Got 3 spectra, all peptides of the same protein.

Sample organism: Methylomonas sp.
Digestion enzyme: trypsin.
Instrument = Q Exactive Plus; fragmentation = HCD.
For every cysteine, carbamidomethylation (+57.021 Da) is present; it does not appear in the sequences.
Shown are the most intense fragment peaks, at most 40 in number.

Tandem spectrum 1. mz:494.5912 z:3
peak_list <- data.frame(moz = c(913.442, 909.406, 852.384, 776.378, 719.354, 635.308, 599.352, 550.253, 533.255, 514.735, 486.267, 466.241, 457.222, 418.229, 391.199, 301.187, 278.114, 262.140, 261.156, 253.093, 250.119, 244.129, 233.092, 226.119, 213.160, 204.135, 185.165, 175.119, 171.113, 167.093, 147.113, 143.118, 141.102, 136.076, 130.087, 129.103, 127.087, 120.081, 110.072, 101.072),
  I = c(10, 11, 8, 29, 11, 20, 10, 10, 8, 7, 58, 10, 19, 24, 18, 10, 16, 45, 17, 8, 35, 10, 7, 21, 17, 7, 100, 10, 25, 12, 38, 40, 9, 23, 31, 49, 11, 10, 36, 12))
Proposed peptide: LVGLADHGSVDGVDK, probability 0.99
Explained peaks: 110.072 -> immonium H, 129.103 -> y1-H2O, 130.087 -> y1-NH3, 143.118 -> int(GL-CO), 147.113 -> y1, 171.113 -> int(GL), 185.165 -> a2, 213.160 -> b2, 244.129 -> y2-H2O, 253.093 -> int(DH), 262.140 -> y2, 418.229 -> y4, 457.222 -> y9++, 514.735 -> y10++, 533.255 -> y5, 550.253 -> y11++, 635.308 -> y13++, 719.354 -> y7, 776.378 -> y8, 913.442 -> y9

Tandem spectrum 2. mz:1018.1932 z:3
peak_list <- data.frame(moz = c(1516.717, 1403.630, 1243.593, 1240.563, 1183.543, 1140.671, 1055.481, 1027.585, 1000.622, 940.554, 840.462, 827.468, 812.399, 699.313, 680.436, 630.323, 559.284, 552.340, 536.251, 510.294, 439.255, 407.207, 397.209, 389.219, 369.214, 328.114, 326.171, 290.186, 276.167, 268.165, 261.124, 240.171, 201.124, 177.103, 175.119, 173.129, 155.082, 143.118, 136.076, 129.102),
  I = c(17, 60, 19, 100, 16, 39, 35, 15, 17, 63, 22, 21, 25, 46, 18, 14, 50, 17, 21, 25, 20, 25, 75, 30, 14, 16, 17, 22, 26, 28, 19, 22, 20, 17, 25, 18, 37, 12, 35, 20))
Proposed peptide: VTPYKPIDILPGIELYGQNEIYEMTR, probability 0.99
Explained peaks: 136.076 -> immonium Y, 155.082 -> int(PG), 173.129 -> a2, 175.119 -> y1, 201.124 -> b2, 261.124 -> int(PY), 268.165 -> int(LPG), 276.167 -> y2, 326.171 -> int(PID), 389.219 -> int(PYK), 397.209 -> int(PGIE), 407.207 -> y3, 439.255 -> int(PIDI), 510.294 -> int(PGIEL), 536.251 -> y4, 552.340 -> int(PIDIL), 699.313 -> y5, 812.399 -> y6, 1027.585 -> b9, 1055.481 -> y8, 1140.671 -> b10, 1183.543 -> y9, 1240.563 -> y10, 1403.630 -> y11, 1516.717 -> y12

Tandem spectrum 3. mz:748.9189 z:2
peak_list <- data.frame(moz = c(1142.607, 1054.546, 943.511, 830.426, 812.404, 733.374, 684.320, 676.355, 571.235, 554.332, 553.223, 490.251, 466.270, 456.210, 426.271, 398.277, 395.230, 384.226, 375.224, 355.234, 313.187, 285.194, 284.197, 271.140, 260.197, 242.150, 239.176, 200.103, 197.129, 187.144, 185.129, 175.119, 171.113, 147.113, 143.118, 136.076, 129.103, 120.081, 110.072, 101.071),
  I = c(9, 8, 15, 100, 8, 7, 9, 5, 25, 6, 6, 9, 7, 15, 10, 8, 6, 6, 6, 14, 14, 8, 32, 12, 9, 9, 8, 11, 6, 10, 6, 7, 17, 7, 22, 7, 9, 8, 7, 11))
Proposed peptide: GLLAAQIPGSVDDLK, probability 0.99
Explained peaks: 101.071 -> immonium Q, 129.103 -> y1-H2O, 143.118 -> a2, 147.113 -> y1, 171.113 -> b2, 185.129 -> int(LA), 200.103 -> int(AQ), 242.150 -> int(QI), 260.197 -> y2, 271.140 -> int(AAQ), 284.197 -> b3, 313.187 -> int(AQI), 355.234 -> b4, 375.224 -> y3, 384.226 -> int(LAAQ), 398.277 -> a5, 426.271 -> b5, 456.210 -> int(PGSVD), 490.251 -> y4, 554.332 -> b6, 571.235 -> int(PGSVDD), 676.355 -> y6, 733.374 -> y7, 830.426 -> y8, 943.511 -> y9, 1054.546 -> y10-NH3, 1142.607 -> y11

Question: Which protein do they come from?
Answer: DNA repair protein (A1507_07985, A0A177NMQ8, Methylomonas koyamae).

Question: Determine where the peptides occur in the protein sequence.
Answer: LVGLADHGSVDGVDK (57-71), GLLAAQIPGSVDDLK (170-184), VTPYKPIDILPGIELYGQNEIYEMTR (370-395).

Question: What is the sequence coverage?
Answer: Of the 889 residues in the protein, the peptides cover 56, or 6%.